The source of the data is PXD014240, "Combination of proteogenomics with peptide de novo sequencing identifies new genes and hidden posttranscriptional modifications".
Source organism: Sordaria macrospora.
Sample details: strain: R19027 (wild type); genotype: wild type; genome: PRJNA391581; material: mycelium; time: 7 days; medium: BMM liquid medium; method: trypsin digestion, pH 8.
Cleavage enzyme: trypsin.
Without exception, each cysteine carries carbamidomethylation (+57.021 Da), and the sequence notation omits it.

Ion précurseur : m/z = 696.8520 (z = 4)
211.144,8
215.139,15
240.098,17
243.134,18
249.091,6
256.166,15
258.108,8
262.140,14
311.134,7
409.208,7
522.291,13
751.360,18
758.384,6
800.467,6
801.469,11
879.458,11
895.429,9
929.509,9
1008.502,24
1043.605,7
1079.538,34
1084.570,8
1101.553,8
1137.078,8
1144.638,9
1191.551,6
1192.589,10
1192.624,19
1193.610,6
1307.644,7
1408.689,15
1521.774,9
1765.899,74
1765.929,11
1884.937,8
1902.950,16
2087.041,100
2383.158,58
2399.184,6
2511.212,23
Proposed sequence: AALEQANPSHPFLTDLAEKNDLFDK - high, 99%
Theoretical neutral mass: 2783.3766 Da
Mass error: +0.8 ppm
Matched intensity: 79%
Bonds covered: 15 of 24
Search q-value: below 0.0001
Source protein: Coatomer subunit epsilon (SMACR_02690, A0A8S9A5W7)
Residues: 261-285
Observed mass: 2783.379 Da
Residues whose order the peaks leave open: A1-L3, E4-N7, P8-S9, P11-F12, N20-D21, D24-K25
Labelled peaks:
211.144,8 ?
215.139,15 int(LT)
240.098,17 int(EQ-H2O)
243.134,18 int(LE)
249.091,6 ?
256.166,15 b3
258.108,8 int(EQ)
262.140,14 y2
311.134,7 ?
409.208,7 y3
522.291,13 y4
751.360,18 y6
758.384,6 ?
800.467,6 ?
801.469,11 ?
879.458,11 y7
895.429,9 ?
929.509,9 ?
1008.502,24 y8
1043.605,7 ?
1079.538,34 y9
1084.570,8 ?
1101.553,8 ?
1137.078,8 ?
1144.638,9 ?
1191.551,6 ?
1192.589,10 ?
1192.624,19 y10
1193.610,6 ?
1307.644,7 y11
1408.689,15 y12
1521.774,9 y13
1765.899,74 y15
1765.929,11 ?
1884.937,8 y16-H2O
1902.950,16 y16
2087.041,100 y18
2383.158,58 y21-NH3
2399.184,6 ?
2511.212,23 y22-H2O